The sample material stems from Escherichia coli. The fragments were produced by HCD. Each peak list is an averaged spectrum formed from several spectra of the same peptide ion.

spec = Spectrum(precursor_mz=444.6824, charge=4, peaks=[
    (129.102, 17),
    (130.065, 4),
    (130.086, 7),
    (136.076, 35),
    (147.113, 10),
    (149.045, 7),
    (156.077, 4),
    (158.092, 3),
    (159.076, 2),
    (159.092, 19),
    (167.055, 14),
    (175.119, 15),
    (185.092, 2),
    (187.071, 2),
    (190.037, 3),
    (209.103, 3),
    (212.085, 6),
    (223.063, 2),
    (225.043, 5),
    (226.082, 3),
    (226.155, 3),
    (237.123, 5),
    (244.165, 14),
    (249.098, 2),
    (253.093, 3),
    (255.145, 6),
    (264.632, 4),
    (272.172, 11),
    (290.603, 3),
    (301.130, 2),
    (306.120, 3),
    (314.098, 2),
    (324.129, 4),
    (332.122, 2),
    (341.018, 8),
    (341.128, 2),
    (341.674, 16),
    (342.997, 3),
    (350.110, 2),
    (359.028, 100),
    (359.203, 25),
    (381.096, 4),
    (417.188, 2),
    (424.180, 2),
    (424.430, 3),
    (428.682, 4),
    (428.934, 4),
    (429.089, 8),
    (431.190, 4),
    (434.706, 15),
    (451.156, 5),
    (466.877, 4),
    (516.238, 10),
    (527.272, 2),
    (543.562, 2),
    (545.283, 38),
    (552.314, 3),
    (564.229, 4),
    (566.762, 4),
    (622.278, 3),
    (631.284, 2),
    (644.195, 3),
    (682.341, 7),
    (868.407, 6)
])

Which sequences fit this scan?
M[+15.9949]DDHETYGEHWSPR, very high, 99%

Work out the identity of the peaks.
175.119 y1, 272.172 y2, 359.203 y3, 545.283 y4, 682.341 y5, 341.674 y5^2, 868.407 y7, 434.706 y7^2, 516.238 y8^2, 566.762 y9^2, 631.284 y10^2, 466.877 y11^3, 543.562 y13^3, 644.195 b5, 158.092 y1-NH3, 255.145 y2-NH3, 527.272 y4-H2O, 264.632 y4-NH3^2, 622.278 y10-H2O^2, 314.098 b3-CH4SO, 451.156 b4-CH4SO, 428.682 precursor-CH4SO^4, 159.076 int. GE-CO, 185.092 int. SP, 187.071 int. GE, 253.093 int. DH, 306.120 int. GEH-H2O, 324.129 int. GEH, 136.076 immonium Y, 159.092 immonium W, 428.934 precursor-CH4SO^4+i